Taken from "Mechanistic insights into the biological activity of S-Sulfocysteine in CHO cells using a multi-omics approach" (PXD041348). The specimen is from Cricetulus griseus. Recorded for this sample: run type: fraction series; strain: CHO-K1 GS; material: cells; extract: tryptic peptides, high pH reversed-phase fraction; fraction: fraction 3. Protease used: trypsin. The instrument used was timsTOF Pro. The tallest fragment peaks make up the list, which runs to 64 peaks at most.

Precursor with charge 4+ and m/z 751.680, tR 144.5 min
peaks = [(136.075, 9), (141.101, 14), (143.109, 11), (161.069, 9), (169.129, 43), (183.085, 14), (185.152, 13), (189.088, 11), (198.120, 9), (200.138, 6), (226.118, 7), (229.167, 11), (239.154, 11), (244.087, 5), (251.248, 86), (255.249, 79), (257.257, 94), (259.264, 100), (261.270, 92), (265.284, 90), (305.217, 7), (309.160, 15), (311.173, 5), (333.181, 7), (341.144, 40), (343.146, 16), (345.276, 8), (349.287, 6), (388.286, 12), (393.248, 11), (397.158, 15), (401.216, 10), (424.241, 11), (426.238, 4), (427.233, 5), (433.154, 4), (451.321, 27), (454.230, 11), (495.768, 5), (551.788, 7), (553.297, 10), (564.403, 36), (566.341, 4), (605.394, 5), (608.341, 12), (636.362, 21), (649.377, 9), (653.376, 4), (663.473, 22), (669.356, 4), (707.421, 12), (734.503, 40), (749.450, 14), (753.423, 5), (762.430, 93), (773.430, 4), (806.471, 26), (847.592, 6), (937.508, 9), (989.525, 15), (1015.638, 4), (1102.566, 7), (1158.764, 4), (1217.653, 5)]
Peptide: [Acetyl]-ASEK[TMTpro]PQDLVVTC[Carbamidomethyl]TAPVNIAVIK[TMTpro], highly likely, 90%
PTMs: acetylation on the N-terminus, a TMTpro tag on K4, carbamidomethylation on C12 and a TMTpro tag on K22
Molecular formula: C121[13C]14H229N29[15N]4O40S
Intensity explained: 18%
Source protein: Diphosphomevalonate decarboxylase (Mvd, G3GRT8)
Position in protein: 2-23
Species: Cricetulus griseus
Order taken from the database: A1-K4, P5-D7, L8-N17
Marked peaks:
762.43,b_4+
734.50,y_4+
564.40,y_2+
451.32,y_1+
663.47,y_3+
551.79,b_7++
1102.57,b_7+
847.59,y_5+